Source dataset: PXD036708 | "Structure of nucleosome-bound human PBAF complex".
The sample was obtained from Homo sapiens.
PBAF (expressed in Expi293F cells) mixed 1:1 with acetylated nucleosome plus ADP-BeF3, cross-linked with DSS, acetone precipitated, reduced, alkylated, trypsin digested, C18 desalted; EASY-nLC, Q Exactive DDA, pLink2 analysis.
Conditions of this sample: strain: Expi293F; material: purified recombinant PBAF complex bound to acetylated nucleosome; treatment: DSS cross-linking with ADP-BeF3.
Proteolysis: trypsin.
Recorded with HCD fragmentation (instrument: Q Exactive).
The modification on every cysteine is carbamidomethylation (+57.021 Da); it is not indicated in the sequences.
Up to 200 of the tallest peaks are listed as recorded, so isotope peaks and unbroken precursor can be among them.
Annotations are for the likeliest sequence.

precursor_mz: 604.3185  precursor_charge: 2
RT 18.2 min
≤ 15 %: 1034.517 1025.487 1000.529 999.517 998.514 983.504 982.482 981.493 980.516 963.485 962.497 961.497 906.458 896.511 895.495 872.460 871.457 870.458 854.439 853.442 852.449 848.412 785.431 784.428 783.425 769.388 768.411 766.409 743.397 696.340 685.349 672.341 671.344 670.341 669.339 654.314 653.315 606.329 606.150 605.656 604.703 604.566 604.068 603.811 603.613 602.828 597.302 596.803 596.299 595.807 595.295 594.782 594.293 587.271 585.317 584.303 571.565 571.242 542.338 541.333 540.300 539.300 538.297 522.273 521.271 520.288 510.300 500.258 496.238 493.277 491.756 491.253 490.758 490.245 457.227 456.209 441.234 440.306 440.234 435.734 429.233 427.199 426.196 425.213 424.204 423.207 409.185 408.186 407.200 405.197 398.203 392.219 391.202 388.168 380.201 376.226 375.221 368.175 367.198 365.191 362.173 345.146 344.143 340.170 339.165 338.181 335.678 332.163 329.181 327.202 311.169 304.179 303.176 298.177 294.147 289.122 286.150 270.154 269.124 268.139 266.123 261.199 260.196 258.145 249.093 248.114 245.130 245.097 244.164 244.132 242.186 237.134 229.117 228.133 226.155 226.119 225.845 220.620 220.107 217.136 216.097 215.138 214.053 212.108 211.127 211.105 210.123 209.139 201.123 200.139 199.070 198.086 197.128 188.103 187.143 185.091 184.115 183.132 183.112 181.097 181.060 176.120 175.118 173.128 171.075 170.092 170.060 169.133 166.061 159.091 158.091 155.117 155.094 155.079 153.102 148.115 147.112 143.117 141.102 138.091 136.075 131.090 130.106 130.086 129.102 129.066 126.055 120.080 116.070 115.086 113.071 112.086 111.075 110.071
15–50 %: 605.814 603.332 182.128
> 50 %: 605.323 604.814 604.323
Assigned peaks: no assignments
Top candidate: unknown